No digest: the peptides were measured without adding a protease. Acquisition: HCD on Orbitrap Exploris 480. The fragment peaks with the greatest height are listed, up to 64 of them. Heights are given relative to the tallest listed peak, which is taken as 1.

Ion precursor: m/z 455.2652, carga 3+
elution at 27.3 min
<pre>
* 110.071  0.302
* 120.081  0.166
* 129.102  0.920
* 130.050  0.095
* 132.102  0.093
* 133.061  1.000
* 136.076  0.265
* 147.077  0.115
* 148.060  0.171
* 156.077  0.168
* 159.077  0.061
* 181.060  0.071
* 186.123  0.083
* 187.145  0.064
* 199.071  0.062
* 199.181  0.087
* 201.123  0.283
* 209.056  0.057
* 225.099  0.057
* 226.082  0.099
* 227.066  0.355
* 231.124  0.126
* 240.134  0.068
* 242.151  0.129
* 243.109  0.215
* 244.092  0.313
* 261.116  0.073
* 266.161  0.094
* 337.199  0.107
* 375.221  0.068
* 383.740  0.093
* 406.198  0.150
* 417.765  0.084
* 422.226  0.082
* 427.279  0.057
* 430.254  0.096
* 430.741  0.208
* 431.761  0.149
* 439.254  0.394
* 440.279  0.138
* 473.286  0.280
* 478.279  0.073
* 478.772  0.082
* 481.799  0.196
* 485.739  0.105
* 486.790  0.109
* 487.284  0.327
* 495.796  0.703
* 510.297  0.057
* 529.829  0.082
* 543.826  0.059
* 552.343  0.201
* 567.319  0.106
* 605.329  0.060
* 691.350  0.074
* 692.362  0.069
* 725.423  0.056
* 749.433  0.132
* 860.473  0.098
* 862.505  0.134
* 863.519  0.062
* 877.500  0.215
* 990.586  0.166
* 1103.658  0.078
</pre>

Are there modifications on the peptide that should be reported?
The answer is no.

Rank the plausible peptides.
{"KHAKGNLQLLQN": 0.99}

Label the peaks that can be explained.
| m/z | ion |
|---|---|
| 133.061 | y1 |
| 261.116 | y2 |
| 487.284 | y4 |
| 266.161 | b2 |
| 337.199 | b3 |
| 749.433 | b7 |
| 375.221 | b7^2 |
| 877.500 | b8 |
| 439.254 | b8^2 |
| 990.586 | b9 |
| 495.796 | b9^2 |
| 1103.658 | b10 |
| 552.343 | b10^2 |
| 243.109 | y2-H2O |
| 244.092 | y2-NH3 |
| 860.473 | b8-NH3 |
| 430.254 | b8-H2O^2 |
| 430.741 | b8-NH3^2 |
| 486.790 | b9-H2O^2 |
| 543.826 | b10-NH3^2 |
| 186.123 | internal KG |
| 242.151 | internal LQ |
| 110.071 | imm(H) |

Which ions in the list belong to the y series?
y1, y2 and y4.

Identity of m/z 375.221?
The peak at m/z 375.221 comes from b7^2, that is, the first 7 residues (KHAKGNL), charge 2+.